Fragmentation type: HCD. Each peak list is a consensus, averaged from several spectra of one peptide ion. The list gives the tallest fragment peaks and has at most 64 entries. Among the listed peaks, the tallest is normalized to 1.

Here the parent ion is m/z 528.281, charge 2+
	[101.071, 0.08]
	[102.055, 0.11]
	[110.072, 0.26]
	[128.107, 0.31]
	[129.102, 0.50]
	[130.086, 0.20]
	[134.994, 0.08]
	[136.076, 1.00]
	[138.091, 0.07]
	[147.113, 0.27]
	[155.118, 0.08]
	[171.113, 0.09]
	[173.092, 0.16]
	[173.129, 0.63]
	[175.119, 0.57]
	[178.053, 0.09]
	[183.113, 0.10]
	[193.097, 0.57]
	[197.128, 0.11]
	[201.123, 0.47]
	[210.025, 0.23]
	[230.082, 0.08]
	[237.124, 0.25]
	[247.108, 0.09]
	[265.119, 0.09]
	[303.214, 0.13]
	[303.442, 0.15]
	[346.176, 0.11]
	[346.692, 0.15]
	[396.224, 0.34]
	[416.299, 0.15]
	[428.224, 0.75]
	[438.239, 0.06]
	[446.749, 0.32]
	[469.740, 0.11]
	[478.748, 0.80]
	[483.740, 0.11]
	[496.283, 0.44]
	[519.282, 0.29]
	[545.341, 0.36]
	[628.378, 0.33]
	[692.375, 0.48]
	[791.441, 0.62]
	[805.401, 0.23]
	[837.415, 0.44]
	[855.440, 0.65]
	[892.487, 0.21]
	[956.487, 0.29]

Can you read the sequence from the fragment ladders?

Neutral mass 1054.547 Da (precursor m/z 528.281, 2+).

y series, read from the C-terminus, starting from water plus a proton (19.018):
y1 175.119: +156.101 = R
y2 303.214: +128.095 = K
y3 416.299: +113.085 = L/I
y4 545.341: +129.042 = E
y5 692.375: +147.034 = M(+15.99)
y6 855.440: +163.065 = Y
y7 956.487: +101.047 = T
Last y -> MH+ (whole peptide): 99.07 = V

Assigned peptide VTYM(ox)ELKR, theoretical mass 1054.548 Da. The steps do not tell L from I, so the letters chosen there are not shown by the ladders.

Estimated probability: 0.99
Ion assignments: immonium Y at 136.076; y(7)^2 at 478.748; y(6)^2 at 428.224; y(6) at 855.440; a(2) at 173.129; y(6)-CH4SO at 791.441; y(1) at 175.119; y(5) at 692.375; b(2) at 201.123; precursor-CH4SO^2 at 496.283; y(4) at 545.341; y(6)-CH4SO^2 at 396.224; y(5)-CH4SO at 628.378; y(7)-CH4SO^2 at 446.749; precursor-H2O^2 at 519.282; y(7) at 956.487; internal TY-CO at 237.124; y(7)-CH4SO at 892.487; y(5)^2 at 346.692; y(3) at 416.299; y(2) at 303.214; b(3)-H2O at 346.176; immonium E at 102.055; y(7)-H2O^2 at 469.740; b(2)-H2O at 183.113; internal TY-H2O at 247.108; internal TY at 265.119